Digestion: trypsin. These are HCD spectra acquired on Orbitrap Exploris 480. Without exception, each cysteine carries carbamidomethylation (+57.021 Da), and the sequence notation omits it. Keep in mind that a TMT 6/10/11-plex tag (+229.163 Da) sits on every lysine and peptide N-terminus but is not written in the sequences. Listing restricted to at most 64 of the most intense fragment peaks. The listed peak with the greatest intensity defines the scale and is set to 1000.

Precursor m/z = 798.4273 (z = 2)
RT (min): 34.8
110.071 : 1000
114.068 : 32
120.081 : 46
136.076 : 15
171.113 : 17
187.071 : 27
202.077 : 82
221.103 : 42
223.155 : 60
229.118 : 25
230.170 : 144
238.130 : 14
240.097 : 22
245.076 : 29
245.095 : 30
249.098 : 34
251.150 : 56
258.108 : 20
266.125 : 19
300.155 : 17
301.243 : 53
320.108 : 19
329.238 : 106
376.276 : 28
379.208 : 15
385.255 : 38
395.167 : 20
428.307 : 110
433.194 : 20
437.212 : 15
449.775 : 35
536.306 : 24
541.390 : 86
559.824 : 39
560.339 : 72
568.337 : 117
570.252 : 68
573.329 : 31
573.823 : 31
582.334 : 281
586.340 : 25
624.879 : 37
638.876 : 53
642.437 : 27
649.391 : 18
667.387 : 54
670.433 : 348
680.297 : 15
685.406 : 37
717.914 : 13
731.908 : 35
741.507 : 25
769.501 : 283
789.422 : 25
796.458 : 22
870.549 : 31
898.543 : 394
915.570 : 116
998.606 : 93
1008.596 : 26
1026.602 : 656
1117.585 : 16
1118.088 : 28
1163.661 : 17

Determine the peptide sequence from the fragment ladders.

From precursor m/z 798.4273 and charge 2+, the neutral mass comes to 1594.840 Da.

y series, C-terminal end first, starting from the mass of water plus a proton (19.018):
y ion 320.108: +301.090 = maybe D + W; order not shown
y ion 433.194: +113.086 = L/I
y ion 570.252: +137.058 = H
Step from the final y ion to the whole peptide (MH+): 1025.60 = an unassigned stretch

b ladder, starting at 1.007 for a proton, read from the N-terminus:
b1 329.238: +328.231 = V with the terminal +229.16
b2 428.307: +99.069 = V
b3 541.390: +113.083 = L/I
b4 670.433: +129.043 = E
b5 769.501: +99.068 = V
b6 898.543: +129.042 = E
b7 1026.602: +128.059 = Q
b8 1163.661: +137.059 = H

Together the steps give VVLEVEQHL[301.090], with each open stretch written as its mass. Any L could be I.

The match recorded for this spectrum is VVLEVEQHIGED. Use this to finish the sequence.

The gap of 301.090 is GED, calculated 301.091.
Calculated mass 1594.841 Da; observed 1594.840 Da.

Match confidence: 0.99
Labelled peaks: 320.11 y3, 433.19 y4, 570.25 y5, 329.24 b1, 428.31 b2, 541.39 b3, 670.43 b4, 769.50 b5, 898.54 b6, 1026.60 b7, 1163.66 b8, 582.33 b8(2+), 638.88 b9(2+), 667.39 b10(2+), 731.91 b11(2+), 245.08 y2-H2O, 680.30 y6-H2O, 1008.60 b7-H2O, 573.33 b8-H2O(2+), 573.82 b8-NH3(2+), 301.24 a1, 642.44 a4, 741.51 a5, 870.55 a6, 998.61 a7, 789.42 p-H2O(2+), 171.11 int IG, 187.07 int GE, 223.16 int HI-CO, 229.12 int EV, 238.13 int QH-CO, 240.10 int EQ-H2O, 251.15 int HI, 258.11 int EQ, 266.13 int QH, 300.16 int IGE, 379.21 int QHI, 395.17 int EQH, 437.21 int HIGE, 110.07 immonium H, 230.17 whole tag